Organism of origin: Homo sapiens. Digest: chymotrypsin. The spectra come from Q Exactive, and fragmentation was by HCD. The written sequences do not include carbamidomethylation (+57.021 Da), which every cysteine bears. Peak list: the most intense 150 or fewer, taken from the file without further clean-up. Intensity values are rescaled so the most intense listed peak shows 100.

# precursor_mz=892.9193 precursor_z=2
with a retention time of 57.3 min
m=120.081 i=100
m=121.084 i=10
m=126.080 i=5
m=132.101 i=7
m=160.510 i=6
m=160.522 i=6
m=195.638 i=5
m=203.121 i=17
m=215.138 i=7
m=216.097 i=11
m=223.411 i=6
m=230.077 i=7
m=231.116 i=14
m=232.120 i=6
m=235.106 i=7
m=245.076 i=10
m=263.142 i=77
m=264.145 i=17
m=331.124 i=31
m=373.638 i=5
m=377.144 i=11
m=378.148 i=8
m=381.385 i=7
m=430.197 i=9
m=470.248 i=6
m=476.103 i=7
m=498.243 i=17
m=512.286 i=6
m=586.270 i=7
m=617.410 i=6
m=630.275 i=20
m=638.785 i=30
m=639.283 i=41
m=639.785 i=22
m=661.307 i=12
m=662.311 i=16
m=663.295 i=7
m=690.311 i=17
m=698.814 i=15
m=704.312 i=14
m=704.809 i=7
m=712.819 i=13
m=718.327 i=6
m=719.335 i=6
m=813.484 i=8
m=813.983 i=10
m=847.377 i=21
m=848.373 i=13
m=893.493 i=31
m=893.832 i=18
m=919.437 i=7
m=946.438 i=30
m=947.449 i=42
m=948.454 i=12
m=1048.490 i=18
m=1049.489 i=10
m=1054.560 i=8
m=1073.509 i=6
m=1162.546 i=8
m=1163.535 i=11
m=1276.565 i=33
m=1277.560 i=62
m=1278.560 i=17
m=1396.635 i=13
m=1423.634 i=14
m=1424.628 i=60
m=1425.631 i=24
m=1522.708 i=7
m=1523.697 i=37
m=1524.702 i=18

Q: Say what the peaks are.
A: 120.081: imm. F | 121.084: imm. F iso1 | 132.101: y1 | 203.121: internal-VM-CO | 216.097: internal-TN | 230.077: internal-ND | 231.116: internal-VM | 263.142: y2 | 264.145: y2 iso1 | 331.124: internal-TND | 377.144: internal-NDF | 470.248: a5 | 498.243: b5 | 630.275: b12-NH3++ | 638.785: b12++ | 639.283: b12++ iso1 | 639.785: b12++ iso2 | 661.307: b6 | 704.312: y12-NH3++ | 704.809: y12-NH3++ iso1 | 712.819: y12++ | 718.327: b7 | 847.377: b8 | 946.438: b9 | 1276.565: b12 | 1423.634: b13 | 1424.628: y12 | 1425.631: y12 iso1 | 1522.708: b14 | 1523.697: y13 | 1524.702: y13 iso1

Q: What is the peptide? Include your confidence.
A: GGFVHYGEVTNDFVML - near certain, 99%

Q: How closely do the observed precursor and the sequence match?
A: The m/z should be 892.9193 in theory, so the error is +0.1 ppm.

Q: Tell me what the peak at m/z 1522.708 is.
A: The signal at m/z 1522.708 is annotated b14: the first 14 residues (GGFVHYGEVTNDFV), charge 1+.

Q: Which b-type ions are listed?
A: b5, b6, b7, b8, b9, b12, b13 and b14.